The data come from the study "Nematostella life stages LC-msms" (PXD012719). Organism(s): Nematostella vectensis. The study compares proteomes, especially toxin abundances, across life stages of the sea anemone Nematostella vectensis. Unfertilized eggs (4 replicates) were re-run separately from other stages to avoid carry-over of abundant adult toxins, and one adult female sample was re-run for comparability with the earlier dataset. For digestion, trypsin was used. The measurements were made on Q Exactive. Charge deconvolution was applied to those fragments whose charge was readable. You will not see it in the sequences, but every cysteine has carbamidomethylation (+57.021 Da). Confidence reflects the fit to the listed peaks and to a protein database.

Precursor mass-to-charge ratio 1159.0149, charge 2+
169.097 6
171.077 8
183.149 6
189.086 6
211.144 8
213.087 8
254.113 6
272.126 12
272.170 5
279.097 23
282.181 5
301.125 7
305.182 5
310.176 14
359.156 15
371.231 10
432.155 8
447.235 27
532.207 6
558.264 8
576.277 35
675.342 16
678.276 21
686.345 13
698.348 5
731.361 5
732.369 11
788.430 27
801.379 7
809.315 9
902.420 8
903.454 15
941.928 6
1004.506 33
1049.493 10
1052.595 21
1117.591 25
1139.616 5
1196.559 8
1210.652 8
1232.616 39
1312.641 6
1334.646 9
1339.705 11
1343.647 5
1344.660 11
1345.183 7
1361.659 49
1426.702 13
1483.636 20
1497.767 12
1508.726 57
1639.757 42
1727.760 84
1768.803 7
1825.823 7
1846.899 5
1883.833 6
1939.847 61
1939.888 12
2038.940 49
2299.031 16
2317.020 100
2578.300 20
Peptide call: YDVGGGEMFEDLTDLVEHYK
Confidence: 0.99
Elemental formula: C103H149N23O36S
Calculated monoisotopic mass: 2316.0256 Da
Mass error: -4.5 ppm
Explained intensity: 56%
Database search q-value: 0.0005
Source protein: SH2 domain-containing protein (NEMVEDRAFT_v1g8255, A7T4V9)
Observed mass: 2316.015 Da
Order not fixed by the main ion series: Y1-D2, Y19-K20
Peak annotations: 272.126 is int(DVG), 279.097 is b2, 310.176 is y2, 447.235 is y3, 558.264 is y4-18, 576.277 is y4, 675.342 is y5, 678.276 is b7, 788.430 is y6, 809.315 is b8, 903.454 is y7, 941.928 is y16^2, 1004.506 is y8, 1117.591 is y9, 1232.616 is y10, 1343.647 is y11-18, 1361.659 is y11, 1508.726 is y12, 1639.757 is y13, 1768.803 is y14, 1825.823 is y15, 1939.888 is y17, 2038.940 is y18, 2317.020 is p